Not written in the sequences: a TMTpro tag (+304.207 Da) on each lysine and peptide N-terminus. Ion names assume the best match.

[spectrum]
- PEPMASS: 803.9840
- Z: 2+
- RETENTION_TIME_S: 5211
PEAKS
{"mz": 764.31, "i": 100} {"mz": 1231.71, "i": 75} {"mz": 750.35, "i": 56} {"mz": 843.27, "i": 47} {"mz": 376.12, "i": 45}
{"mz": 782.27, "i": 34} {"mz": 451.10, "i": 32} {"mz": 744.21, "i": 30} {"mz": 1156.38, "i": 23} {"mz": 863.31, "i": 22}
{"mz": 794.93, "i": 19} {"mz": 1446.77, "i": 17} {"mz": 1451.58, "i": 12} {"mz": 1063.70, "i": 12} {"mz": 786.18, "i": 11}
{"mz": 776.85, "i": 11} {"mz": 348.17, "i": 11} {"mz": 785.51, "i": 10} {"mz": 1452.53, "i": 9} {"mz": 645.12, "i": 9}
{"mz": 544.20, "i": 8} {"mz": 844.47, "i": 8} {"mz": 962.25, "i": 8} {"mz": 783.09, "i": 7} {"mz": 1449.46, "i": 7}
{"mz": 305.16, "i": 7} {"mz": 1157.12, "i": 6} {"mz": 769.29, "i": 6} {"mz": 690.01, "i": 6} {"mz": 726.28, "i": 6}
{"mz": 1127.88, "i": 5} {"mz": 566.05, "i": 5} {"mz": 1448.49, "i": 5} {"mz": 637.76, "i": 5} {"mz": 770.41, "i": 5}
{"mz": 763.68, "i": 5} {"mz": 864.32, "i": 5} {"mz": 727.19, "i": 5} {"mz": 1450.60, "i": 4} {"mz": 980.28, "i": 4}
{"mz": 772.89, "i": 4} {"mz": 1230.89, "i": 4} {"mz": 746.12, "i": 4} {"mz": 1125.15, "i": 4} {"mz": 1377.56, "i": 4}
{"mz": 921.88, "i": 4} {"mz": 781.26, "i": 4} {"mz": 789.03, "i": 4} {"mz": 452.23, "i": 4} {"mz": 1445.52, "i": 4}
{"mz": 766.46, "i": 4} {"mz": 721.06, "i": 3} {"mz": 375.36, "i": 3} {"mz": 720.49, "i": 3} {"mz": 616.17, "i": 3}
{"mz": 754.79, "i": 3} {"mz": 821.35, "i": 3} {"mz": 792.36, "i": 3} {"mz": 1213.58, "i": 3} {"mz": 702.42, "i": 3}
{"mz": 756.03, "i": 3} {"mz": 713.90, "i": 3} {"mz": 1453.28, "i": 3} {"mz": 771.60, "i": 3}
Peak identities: {"y1": 451.10, "y2": 566.05, "y4": 764.31, "y5": 863.31, "y6": 962.25, "y7": 1063.70, "y9": 1231.71, "y9 2+": 616.17, "b1": 376.12, "b3": 544.20, "b4": 645.12, "b5": 744.21, "b6": 843.27, "b9": 1156.38, "y9-H2O": 1213.58, "b5-H2O": 726.28, "a1": 348.17, "prec-H2O 2+": 794.93, "y1 M+1": 452.23, "b6 M+1": 844.47, "y5 M+1": 864.32}
Top candidate: APATVVPTDK, probability 99%
Modifications: only the fixed ones | Elemental formula: C60[13C]14H125N13[15N]4O21 | Theoretical neutral mass: 1605.9587 Da | Bonds covered: 7 of 9 | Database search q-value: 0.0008 | Protein: Gp2.31 (2.31, B6V2Z5) | Observed mass: 1605.953 Da | Stretches of unproven order: P2-A3, P7-T8

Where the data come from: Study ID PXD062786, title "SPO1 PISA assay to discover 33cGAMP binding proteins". Taxonomy: Bacillus phage SPO1. Experimental condition: material: phage-infected cell lysate; extract: soluble protein after heat treatment (PISA); multiplexed conditions: buffer control, 3′3′-cGAMP 200 µM, 3′3′-cGG 200 µM; heat gradient 48–58 °C. Digestion enzyme: trypsin. Fragmentation by CID; spectra measured on Orbitrap Eclipse. Expect fragment mass errors of up to 0.5 m/z.